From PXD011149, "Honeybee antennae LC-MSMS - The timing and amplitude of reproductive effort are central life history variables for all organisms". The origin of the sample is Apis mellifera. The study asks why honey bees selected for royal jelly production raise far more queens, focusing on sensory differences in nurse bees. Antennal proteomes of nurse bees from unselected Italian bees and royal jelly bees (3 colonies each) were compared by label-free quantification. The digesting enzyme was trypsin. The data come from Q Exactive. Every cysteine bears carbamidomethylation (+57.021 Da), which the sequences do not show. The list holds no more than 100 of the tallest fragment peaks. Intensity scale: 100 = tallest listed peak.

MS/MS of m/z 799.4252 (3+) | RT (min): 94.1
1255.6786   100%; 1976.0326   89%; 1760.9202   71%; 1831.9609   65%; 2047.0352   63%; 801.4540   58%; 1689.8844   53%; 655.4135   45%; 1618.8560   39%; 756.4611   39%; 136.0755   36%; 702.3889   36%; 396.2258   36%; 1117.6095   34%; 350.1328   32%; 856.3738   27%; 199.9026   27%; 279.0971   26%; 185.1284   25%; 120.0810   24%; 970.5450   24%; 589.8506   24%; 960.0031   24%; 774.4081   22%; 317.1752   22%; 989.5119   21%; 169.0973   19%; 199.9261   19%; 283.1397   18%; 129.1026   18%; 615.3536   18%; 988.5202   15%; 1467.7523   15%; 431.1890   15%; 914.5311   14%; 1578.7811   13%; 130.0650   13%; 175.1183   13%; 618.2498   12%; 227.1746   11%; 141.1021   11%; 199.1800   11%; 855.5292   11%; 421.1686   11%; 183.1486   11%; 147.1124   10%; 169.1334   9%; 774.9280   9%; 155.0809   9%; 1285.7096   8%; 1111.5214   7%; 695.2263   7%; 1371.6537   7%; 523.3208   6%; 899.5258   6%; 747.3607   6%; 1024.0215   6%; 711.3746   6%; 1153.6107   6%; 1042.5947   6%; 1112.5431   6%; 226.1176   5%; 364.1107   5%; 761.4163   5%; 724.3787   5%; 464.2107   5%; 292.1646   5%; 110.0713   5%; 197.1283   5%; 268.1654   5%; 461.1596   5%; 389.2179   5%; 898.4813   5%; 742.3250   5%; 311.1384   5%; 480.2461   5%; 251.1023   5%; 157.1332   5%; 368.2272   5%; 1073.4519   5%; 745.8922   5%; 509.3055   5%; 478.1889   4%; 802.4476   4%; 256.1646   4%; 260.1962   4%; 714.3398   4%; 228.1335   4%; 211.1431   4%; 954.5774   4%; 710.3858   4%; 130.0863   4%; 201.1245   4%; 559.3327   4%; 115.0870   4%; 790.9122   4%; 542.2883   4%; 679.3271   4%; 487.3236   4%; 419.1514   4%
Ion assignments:
| m/z | ion |
|---|---|
| 147.11 | y1 +K |
| 260.20 | y2 +I |
| 487.32 | y4 +NL |
| 655.41 | y6 +PA |
| 756.46 | y7 +T |
| 855.53 | y8 +V |
| 970.55 | y9 +D |
| 1117.61 | y10 +F |
| 1285.71 | y12 +PA |
| 185.13 | b2 +IA |
| 256.16 | b3 +A |
| 523.32 | b6 +PGI |
| 1111.52 | b10 |
| 129.10 | y1-H2O |
| 130.09 | y1-NH3 |
| 157.13 | a2 |
| 120.08 | imm(F) |
Candidate peptides:
- IAAPGIQCWNPAFDVTPANLIK - fairly confident
Mods: only the fixed ones | Calculated mass: 2395.2358 Da | Mass error: +7.5 ppm | Share of listed intensity explained: 17% | Bond coverage: 12 of 21 | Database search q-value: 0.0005 | From protein: Methylthioribose-1-phosphate isomerase (409023, A0A7M7R300) | Order not shown by the fragments: I1-A2, P4-I6, Q7-N10, P11-A12, P17-A18, N19-L20